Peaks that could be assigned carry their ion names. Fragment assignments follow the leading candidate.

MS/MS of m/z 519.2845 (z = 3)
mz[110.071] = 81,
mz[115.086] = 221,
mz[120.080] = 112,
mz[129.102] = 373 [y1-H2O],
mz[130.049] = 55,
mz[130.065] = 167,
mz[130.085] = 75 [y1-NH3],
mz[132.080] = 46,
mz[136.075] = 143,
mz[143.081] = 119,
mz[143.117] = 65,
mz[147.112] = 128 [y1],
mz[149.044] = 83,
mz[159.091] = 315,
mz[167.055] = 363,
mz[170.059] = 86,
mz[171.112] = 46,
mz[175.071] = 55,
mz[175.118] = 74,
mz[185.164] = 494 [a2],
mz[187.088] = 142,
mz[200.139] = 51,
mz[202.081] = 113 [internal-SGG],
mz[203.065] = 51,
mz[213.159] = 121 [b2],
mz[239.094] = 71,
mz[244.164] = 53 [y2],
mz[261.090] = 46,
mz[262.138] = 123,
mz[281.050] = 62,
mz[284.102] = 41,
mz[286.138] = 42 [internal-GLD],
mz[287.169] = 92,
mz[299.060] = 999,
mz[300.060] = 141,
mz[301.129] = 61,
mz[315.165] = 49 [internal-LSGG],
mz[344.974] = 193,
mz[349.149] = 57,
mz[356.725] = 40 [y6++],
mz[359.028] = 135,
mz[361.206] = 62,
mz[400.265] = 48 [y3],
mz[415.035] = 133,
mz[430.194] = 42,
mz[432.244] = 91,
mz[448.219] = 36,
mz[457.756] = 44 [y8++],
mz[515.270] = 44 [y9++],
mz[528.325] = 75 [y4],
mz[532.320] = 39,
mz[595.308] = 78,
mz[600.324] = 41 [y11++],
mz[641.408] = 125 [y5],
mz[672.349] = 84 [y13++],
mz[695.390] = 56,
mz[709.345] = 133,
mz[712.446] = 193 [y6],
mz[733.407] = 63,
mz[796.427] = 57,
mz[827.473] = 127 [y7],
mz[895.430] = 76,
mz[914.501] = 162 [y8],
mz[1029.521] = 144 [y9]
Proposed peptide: VLSGGLDSN[+0.9840]ALQRPK
Assignment confidence: confident, 99%
Calculated monoisotopic mass: 1554.8366 Da; Precursor mass error: -3.1 ppm; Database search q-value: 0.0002; Neutral mass: 1554.832 Da; Order taken from the database: V1-L2, S3-G4, G5-L6

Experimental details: Species: Nitrospira moscoviensis. Sample details: run type: fraction series; strain: M-1; genome: NZ_CP011801.1; material: cells; medium: NOB mineral salts medium with nitrite; setting: membrane bioreactor, steady state; extract: soluble protein fraction, high pH reversed-phase fractionated; fraction: high pH fraction 4. Digest: trypsin. Spectra from Q Exactive.